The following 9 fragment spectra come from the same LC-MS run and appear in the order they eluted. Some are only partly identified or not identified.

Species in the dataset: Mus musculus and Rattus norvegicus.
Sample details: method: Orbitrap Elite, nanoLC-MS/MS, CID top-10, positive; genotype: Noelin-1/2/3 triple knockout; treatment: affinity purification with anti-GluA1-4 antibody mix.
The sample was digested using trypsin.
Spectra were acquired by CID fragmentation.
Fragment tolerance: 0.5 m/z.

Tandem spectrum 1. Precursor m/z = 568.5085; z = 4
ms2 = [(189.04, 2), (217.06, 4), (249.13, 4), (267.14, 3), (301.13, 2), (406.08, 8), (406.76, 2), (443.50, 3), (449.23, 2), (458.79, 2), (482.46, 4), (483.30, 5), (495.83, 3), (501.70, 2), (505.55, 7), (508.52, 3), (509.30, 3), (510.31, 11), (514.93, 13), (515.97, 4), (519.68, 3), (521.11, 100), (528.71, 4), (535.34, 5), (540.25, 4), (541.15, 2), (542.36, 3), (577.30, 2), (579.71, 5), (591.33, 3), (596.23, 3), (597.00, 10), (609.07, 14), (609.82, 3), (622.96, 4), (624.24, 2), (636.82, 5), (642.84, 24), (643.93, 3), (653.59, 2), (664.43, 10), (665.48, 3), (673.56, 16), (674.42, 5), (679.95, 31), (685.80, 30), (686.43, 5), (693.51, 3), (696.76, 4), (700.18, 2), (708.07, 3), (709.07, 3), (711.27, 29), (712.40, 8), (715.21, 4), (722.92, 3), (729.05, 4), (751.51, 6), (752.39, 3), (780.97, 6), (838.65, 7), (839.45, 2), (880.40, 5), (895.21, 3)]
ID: unassigned
Neutral mass: 2270.005 Da

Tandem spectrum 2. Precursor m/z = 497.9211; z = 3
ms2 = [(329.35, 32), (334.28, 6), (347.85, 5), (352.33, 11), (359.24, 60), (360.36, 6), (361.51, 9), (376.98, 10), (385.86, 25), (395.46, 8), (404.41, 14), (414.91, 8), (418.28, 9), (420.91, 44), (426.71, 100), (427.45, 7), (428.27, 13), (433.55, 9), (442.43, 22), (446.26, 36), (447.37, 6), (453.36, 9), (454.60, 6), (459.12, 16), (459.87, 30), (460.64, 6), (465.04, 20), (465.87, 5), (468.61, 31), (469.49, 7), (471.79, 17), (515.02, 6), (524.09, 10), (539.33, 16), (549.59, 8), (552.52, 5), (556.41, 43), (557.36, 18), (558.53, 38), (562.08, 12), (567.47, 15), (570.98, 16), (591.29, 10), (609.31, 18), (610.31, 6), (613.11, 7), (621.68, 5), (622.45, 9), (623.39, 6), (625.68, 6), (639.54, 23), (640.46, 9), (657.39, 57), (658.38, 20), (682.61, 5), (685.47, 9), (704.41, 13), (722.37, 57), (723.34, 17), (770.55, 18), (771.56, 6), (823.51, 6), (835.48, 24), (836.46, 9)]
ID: VDHGAEIIT[Dehydrated]QSPSR (prob. 50%); or VDHGAEIITQS[Dehydrated]PSR (prob. 35%)
The fragments leave the site open.
Neutral mass: 1490.741 Da
Ions assigned (best match): 359.24 y3+, 446.26 y4+, 657.39 y6+, 329.35 y6++, 770.55 y7+, 385.86 y7++, 442.43 y8++, 570.98 y11++, 639.54 y12++, 426.71 y12+++, 609.31 b6+, 722.37 b7+, 835.48 b8+, 418.28 b8++, 459.87 b9++, 524.09 b10++, 567.47 b11++, 428.27 y4-H2O+, 334.28 b3-H2O+, 591.29 b6-H2O+, 704.41 b7-H2O+, 558.53 b11-H2O++, 360.36 y3+ isotope, 447.37 y4+ isotope, 610.31 b6+ isotope, 658.38 y6+ isotope, 723.34 b7+ isotope, 771.56 y7+ isotope, 836.46 b8+ isotope

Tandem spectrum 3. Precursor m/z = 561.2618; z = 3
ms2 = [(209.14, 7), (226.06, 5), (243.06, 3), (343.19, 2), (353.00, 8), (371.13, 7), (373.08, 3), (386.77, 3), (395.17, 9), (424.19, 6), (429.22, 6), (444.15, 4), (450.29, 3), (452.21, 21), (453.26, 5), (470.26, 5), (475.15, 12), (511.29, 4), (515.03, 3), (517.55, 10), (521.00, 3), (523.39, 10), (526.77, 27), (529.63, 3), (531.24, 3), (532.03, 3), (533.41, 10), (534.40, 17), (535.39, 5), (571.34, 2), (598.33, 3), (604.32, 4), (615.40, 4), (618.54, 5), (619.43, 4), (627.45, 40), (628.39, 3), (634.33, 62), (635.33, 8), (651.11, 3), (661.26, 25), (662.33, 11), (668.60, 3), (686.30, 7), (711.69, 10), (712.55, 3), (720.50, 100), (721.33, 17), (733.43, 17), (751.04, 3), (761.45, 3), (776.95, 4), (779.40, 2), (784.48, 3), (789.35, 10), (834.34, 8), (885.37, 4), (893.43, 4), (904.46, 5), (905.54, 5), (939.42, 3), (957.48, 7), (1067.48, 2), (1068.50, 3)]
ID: NKWWYDKGEC[Propionamide]GPK (prob. 70%)
Neutral mass: 1680.764 Da
Ions assigned: 475.15 y4+, 661.26 y6+, 789.35 y7+, 395.17 y7++, 904.46 y8+, 1067.48 y9+, 534.40 y9++, 627.45 y10++, 720.50 y11++, 784.48 y12++, 523.39 y12+++, 243.06 b2+, 429.22 b3+, 615.40 b4+, 893.43 b6+, 511.29 b7++, 517.55 y12-H2O+++ or y12-NH3+++, 662.33 y6+ isotope

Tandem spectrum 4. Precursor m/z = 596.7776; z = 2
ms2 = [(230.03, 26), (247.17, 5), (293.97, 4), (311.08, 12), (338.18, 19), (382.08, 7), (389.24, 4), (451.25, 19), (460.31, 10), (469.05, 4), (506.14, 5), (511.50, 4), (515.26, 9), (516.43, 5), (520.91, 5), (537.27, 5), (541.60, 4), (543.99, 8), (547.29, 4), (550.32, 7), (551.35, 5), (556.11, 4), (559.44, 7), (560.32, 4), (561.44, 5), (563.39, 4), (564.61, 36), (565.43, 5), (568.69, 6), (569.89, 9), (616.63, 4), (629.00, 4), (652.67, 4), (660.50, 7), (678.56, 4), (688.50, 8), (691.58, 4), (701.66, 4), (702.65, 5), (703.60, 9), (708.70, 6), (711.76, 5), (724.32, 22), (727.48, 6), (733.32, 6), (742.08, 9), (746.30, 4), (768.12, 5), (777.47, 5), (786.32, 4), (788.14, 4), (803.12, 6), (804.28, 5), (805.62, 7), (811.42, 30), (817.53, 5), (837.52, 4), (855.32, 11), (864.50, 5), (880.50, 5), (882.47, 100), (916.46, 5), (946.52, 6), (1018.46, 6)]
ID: N[Deamidated]MEEEVAITR (prob. 80%)
Neutral mass: 1191.541 Da
Ions assigned: 389.24 y3+, 460.31 y4+, 559.44 y5+, 688.50 y6+, 817.53 y7+, 946.52 y8+, 247.17 b2+, 733.32 b6+, 1018.46 b9+, 230.03 b2-NH3+, 786.32 b7-H2O+

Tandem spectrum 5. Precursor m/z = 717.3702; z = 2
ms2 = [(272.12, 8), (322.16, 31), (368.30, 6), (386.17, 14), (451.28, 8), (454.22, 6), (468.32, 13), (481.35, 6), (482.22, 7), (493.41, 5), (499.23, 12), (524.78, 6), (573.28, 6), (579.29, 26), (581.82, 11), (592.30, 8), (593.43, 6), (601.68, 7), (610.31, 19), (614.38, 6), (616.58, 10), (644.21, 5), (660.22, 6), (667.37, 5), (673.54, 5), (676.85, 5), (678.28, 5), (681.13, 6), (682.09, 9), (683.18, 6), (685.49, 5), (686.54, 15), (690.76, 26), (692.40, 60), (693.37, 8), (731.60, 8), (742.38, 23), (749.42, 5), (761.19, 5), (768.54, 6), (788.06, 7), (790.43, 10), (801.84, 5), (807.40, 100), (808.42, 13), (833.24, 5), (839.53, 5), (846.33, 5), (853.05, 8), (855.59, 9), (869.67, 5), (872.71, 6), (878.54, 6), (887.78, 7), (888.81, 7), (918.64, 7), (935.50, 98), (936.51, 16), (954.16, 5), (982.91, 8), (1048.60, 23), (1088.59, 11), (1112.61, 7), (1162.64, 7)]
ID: [Formyl]-SVGNIKDIQEFR (prob. 60%); or S[Formyl]VGNIKDIQEFR (prob. 30%)
The fragments leave the site open.
Organism: Mus musculus
Neutral mass: 1432.726 Da
Ions assigned (best match): 322.16 y2+, 451.28 y3+, 579.29 y4+, 692.40 y5+, 807.40 y6+, 935.50 y7+, 468.32 y7++, 1048.60 y8+, 524.78 y8++, 1162.64 y9+, 581.82 y9++, 272.12 b3+, 386.17 b4+, 499.23 b5+, 742.38 b7+, 855.59 b8+, 1112.61 b10+, 790.43 y6-NH3+, 368.30 b4-H2O+, 481.35 b5-H2O+, 482.22 b5-NH3+, 610.31 b6-NH3+ or y10++, 693.37 y5+ isotope, 808.42 y6+ isotope, 936.51 y7+ isotope

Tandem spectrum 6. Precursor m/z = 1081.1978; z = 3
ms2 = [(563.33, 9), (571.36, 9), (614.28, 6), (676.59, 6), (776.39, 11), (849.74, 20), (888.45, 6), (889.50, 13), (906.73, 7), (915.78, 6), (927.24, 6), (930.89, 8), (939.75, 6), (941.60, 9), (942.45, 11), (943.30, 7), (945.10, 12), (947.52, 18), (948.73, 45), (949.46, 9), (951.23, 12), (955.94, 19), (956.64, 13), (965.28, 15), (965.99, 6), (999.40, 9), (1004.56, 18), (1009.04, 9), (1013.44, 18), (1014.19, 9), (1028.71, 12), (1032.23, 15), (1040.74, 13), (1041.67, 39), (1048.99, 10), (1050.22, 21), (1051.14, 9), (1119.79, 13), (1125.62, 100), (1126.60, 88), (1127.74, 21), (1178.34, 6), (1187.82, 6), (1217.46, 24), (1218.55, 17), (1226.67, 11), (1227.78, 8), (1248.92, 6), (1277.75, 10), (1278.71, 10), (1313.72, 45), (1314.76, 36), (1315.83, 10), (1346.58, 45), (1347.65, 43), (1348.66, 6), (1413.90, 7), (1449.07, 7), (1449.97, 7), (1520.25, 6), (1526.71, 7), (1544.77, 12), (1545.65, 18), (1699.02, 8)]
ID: RDTSSNDIN[Deamidated]GGVEPTPSTVSTPSPSADLLGLR (prob. 40%)
Neutral mass: 3240.572 Da
Ions assigned: 571.36 y5+, 941.60 y9+, 1028.71 y10+, 1125.62 y11+, 563.33 y11++, 1226.67 y12+, 1313.72 y13+, 849.74 y17++, 948.73 y19++, 1013.44 y20++, 1119.79 y23++, 776.39 b7+, 889.50 b8+, 1217.46 b12+, 1346.58 b13+, 1544.77 b15+, 915.78 b18++, 965.28 b19++, 1449.07 b29++, 939.75 y19-H2O++, 1526.71 b15-H2O+, 955.94 b19-H2O++, 1050.22 b21-H2O++, 1126.60 y11+ isotope, 1218.55 b12+ isotope, 1227.78 y12+ isotope, 1314.76 y13+ isotope, 1347.65 b13+ isotope

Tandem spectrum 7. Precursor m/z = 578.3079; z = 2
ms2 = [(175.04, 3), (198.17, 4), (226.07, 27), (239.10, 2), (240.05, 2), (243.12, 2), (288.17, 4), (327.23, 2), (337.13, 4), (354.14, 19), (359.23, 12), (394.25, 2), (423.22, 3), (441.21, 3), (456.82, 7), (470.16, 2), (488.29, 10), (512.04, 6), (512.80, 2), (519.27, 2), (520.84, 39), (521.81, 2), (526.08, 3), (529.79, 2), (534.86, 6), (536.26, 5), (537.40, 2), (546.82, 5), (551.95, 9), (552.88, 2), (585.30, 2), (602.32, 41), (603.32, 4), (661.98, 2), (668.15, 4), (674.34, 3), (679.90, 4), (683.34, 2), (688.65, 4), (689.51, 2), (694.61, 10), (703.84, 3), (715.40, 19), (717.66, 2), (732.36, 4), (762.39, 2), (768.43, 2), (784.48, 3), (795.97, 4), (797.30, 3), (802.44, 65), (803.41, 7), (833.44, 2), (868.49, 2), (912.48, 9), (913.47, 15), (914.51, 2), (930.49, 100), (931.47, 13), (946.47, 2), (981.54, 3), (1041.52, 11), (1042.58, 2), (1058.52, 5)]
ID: PQQSINEAIR (prob. 99%)
Neutral mass: 1154.601 Da
Order not fixed by the main ion series: none
Ions assigned: 175.04 y1+, 288.17 y2+, 359.23 y3+, 488.29 y4+, 602.32 y5+, 715.40 y6+, 802.44 y7+, 930.49 y8+, 1058.52 y9+, 529.79 y9++, 226.07 b2+, 354.14 b3+, 441.21 b4+, 797.30 b7+, 868.49 b8+, 981.54 b9+, 585.30 y5-NH3+, 784.48 y7-H2O+, 912.48 y8-H2O+, 913.47 y8-NH3+, 1041.52 y9-NH3+, 520.84 y9-H2O++, 337.13 b3-NH3+, 423.22 b4-H2O+, 536.26 b5-H2O+, 198.17 a2+, 603.32 y5+ isotope, 803.41 y7+ isotope, 914.51 y8-NH3+ isotope, 931.47 y8+ isotope, 1042.58 y9-NH3+ isotope

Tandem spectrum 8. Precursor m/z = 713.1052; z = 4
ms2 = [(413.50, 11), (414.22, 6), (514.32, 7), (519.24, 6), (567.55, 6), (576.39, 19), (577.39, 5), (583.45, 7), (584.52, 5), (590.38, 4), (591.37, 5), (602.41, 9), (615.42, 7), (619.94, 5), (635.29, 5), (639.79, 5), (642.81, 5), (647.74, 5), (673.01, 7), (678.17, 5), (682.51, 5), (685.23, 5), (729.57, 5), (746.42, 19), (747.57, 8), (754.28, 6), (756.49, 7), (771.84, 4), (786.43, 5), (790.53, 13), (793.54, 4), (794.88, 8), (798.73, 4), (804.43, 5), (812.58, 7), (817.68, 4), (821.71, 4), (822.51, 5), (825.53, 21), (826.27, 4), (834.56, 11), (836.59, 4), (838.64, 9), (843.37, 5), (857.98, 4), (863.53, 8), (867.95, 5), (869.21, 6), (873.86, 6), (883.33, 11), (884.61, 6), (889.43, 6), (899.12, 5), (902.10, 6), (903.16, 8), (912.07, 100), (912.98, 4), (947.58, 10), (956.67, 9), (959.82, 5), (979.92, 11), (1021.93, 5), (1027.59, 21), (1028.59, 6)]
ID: TTPPSVYPLAPGC[Propionamide]GDTTGSSVTLGC[Carbamidomethyl]LVK (prob. 30%)
Neutral mass: 2848.392 Da
Ions assigned: 576.39 y5+, 790.53 y7+, 863.53 y17++, 912.07 y18++, 947.58 y19++, 583.45 b6+, 746.42 b7+, 956.67 b9+, 1027.59 b10+, 825.53 b8-H2O+, 577.39 y5+ isotope, 747.57 b7+ isotope, 1028.59 b10+ isotope

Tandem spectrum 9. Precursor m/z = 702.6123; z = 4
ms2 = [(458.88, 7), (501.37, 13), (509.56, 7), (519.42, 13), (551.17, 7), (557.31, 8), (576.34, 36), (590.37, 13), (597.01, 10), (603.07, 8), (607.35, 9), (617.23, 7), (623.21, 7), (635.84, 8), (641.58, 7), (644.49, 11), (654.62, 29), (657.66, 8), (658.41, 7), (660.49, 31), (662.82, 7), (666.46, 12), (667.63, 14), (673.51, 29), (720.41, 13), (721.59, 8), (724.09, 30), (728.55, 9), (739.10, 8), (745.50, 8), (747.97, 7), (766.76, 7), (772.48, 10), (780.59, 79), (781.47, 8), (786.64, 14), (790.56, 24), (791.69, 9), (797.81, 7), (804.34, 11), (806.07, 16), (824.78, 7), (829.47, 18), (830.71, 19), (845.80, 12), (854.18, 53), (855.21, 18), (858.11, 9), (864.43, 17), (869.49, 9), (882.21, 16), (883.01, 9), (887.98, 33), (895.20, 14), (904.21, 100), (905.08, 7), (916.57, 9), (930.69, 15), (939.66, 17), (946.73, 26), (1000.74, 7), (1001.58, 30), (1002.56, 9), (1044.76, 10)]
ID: TTAPSVYPLAPVC[Propionamide]GGTTGSSVTLGC[Carbamidomethyl]LVK (prob. 35%)
Neutral mass: 2806.420 Da
Ions assigned: 519.42 y4+, 576.34 y5+, 790.56 y7+, 806.07 y16++, 904.21 y18++, 939.66 y19++, 1044.76 y21++, 557.31 b6+, 720.41 b7+, 1001.58 b10+, 916.57 b19++, 772.48 y7-H2O+, 1000.74 b21-H2O++, 501.37 y4-H2O+ or b10++, 930.69 b9+ or y19-H2O++, 721.59 b7+ isotope, 791.69 y7+ isotope, 1002.56 b10+ isotope